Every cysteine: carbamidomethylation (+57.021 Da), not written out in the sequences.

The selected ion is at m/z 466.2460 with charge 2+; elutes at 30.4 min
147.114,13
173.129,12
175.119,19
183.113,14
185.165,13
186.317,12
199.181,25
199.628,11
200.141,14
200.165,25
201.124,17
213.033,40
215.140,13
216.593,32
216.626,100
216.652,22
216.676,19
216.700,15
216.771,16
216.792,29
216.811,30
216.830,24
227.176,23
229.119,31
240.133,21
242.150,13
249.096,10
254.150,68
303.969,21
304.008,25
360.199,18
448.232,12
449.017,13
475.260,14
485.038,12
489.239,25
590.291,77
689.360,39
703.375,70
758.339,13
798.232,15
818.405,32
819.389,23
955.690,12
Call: IDITEANR
Certainty: very strong, 99%
Next best: nothing close
Modified residues: none
Formula: C38H66N12O15
Error: +0.4 ppm
Explained intensity: 26%
Cleavages seen: 6 of 7
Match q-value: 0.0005
Organism: Danio rerio
Precursor neutral mass: 930.477 Da
Order taken from the database: A6-N7
Marked peaks: 175.119 = y1, 201.124 = a2, 229.119 = b2, 360.199 = y3, 489.239 = y4, 590.291 = y5, 703.375 = y6, 818.405 = y7

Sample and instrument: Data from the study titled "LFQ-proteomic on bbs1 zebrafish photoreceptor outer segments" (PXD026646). The material is from Danio rerio. Sample details: material: photoreceptor outer segments (retina); genotype: bbs1 knockout; time: adult, 5 months; extract: sucrose gradient enriched outer segments. Digestion enzyme: trypsin. Peptides were fragmented with HCD and the spectra were recorded on Q Exactive HF.